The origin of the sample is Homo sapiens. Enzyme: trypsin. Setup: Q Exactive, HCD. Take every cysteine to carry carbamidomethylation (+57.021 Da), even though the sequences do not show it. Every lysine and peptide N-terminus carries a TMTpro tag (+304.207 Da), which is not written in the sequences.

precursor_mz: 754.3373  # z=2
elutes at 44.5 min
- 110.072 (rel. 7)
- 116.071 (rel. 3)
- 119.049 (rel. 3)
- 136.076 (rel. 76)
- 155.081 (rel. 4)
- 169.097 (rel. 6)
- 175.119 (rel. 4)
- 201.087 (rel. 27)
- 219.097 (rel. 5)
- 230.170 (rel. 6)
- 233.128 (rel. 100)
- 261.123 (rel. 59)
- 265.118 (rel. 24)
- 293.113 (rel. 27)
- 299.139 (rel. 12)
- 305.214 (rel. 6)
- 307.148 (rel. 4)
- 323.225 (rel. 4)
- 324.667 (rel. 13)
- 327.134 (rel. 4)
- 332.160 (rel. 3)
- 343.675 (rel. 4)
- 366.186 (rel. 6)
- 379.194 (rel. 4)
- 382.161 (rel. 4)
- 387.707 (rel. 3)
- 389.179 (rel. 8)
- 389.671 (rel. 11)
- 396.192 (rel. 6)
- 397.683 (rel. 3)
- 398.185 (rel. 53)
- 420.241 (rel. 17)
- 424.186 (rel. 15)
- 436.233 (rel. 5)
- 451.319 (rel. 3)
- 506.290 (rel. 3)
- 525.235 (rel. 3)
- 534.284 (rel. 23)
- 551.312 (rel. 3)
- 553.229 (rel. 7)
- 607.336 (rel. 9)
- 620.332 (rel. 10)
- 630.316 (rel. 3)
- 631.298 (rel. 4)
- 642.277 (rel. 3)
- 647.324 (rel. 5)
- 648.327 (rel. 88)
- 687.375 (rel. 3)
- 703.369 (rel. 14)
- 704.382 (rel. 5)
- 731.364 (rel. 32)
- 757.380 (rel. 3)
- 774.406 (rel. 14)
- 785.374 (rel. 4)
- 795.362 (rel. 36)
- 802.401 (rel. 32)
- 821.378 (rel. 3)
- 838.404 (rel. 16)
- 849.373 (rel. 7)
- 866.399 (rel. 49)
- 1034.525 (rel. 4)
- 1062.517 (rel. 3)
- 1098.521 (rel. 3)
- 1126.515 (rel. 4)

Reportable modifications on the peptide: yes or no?
Yes, oxidation on M4.

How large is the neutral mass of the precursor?
Subtract 1.00728 from the m/z and multiply the result by 2: 1506.660 Da.

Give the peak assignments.
y2: 219.097
y3: 382.161
y5: 642.277
b1: 420.241
b2: 534.284
b3: 648.327
b4: 795.362
b5: 866.399
b7: 1126.515
y2-18: 201.087
b3-18: 630.316
b3-17: 631.298
b4-64: 731.364
b5-64: 802.401
b5-17: 849.373
b7-64: 1062.517
a2: 506.290
a3: 620.332
a5: 838.404
a7: 1098.521
int APY: 332.160
int PYY: 424.186
int PYYE: 553.229
immonium Y: 136.076
intact tag: 305.214

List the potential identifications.
DNNM[Oxidation]APYYEA
Confidence: secure, 99%

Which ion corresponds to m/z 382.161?
m/z 382.161 is due to y3, that is, the last 3 residues (YEA), charge 1+.

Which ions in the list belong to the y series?
y2, y3 and y5.

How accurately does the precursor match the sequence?
We calculate m/z 754.3384, so the error is -1.4 ppm.